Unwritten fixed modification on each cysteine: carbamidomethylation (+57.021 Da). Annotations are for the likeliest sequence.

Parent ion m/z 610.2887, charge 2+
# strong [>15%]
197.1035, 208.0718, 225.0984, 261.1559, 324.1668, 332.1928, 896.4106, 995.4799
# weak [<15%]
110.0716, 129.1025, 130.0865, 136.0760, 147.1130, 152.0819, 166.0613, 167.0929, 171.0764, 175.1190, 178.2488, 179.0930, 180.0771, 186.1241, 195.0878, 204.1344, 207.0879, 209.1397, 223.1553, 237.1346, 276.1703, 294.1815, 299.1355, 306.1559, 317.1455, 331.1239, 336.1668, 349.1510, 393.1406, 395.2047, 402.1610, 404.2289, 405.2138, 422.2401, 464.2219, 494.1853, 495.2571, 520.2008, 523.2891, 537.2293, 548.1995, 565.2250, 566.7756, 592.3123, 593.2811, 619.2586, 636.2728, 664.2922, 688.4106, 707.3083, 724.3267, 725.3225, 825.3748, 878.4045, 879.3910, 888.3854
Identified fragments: {"110.0716": "immonium H", "129.1025": "y1-H2O", "130.0865": "y1-NH3", "136.0760": "immonium Y", "147.1130": "y1", "186.1241": "y2-H2O", "197.1035": "a2", "204.1344": "y2", "207.0879": "b2-H2O", "209.1397": "internal HV-CO", "225.0984": "b2", "237.1346": "internal HV", "261.1559": "y3", "306.1559": "b3-H2O", "324.1668": "b3", "331.1239": "internal TDN", "332.1928": "y4", "349.1510": "internal NYA", "393.1406": "internal DNY", "395.2047": "b4", "402.1610": "internal ATDN", "494.1853": "internal TDNY", "495.2571": "y5", "566.7756": "y11 2+", "707.3083": "b7-H2O", "724.3267": "y7", "725.3225": "b7", "825.3748": "y8", "878.4045": "y9-H2O", "879.3910": "y9-NH3", "888.3854": "b8", "896.4106": "y9", "995.4799": "y10"}
Candidates:
#1 SHVATDNYAGGK - 0.99
Formula: C51H78N16O19
Calculated monoisotopic mass: 1218.5629 Da
Mass error: -0.1 ppm
Cleavages seen: 10 of 11

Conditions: Derived from Moorella thermoacetica ATCC 39073. The sample: strain: ATCC 39073. The proteins were cleaved with trypsin. Measured on Orbitrap Fusion Lumos (HCD).